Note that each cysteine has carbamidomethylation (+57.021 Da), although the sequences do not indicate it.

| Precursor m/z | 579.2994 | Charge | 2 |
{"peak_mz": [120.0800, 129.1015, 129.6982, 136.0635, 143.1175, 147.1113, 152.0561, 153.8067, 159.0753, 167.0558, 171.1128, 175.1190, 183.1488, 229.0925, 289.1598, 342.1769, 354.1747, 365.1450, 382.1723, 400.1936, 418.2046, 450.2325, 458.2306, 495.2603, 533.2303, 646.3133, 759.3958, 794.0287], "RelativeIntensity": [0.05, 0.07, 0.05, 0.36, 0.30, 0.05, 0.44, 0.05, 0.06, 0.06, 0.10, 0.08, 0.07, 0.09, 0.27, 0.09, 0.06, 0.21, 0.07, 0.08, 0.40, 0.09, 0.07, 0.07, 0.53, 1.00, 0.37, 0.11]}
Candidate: GLNNLLDENR
Confidence: secure, 99%
PTMs: none
Chemical formula: C47H80N16O18
Calculated mass: 1156.5836 Da
Precursor error: +0.5 ppm
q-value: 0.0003
Source protein: Cullin-4B (CUL4B, Q13620)
Species: Homo sapiens
Precursor neutral mass: 1156.584 Da
Residues whose order the peaks leave open: G1-L2
Peak annotations: 175.12 y1; 289.16 y2; 418.20 y3; 533.23 y4; 646.31 y5; 759.40 y6; 171.11 b2; 400.19 y3-H2O; 382.17 b4-NH3; 495.26 b5-NH3; 143.12 a2; 229.09 int NN; 342.18 int LNN

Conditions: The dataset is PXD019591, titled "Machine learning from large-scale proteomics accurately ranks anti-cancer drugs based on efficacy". The sample analysed here came from Homo sapiens. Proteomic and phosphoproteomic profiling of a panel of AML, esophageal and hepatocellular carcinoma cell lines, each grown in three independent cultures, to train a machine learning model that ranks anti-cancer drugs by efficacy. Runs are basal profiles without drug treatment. Sample details: material: cancer cell line. The peptides result from digestion with trypsin. The peptides were measured on Q Exactive Plus.